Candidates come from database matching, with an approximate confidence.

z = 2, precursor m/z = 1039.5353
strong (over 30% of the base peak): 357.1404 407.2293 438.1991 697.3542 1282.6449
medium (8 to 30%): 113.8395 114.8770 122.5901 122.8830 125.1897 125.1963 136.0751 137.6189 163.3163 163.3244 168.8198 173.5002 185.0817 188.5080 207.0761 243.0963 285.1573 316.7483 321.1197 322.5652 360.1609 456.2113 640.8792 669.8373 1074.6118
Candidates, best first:
  (+42.01)-EANVQLVTLTDYQSVVEK (tentative)
Fragment assignments: 1282.6449 is y11, 243.0963 is b2 +(+42.01)-EA, 357.1404 is b3 +N, 456.2113 is b4 +V, 697.3542 is b6 +QL, 438.1991 is b4-H2O, 285.1573 is int(ANV), 136.0751 is immonium Y

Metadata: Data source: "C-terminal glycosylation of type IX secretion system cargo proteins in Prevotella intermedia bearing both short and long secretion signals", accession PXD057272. Species of origin: Prevotella intermedia ATCC 25611 = DSM 20706. Conditions of this sample: strain: ATCC 25611; medium: brain-heart infusion and tryptic soy broth with hemin, vitamin K and cysteine; time: 24 h growth. The protease used was trypsin. For these measurements the instrument was Orbitrap Fusion Lumos.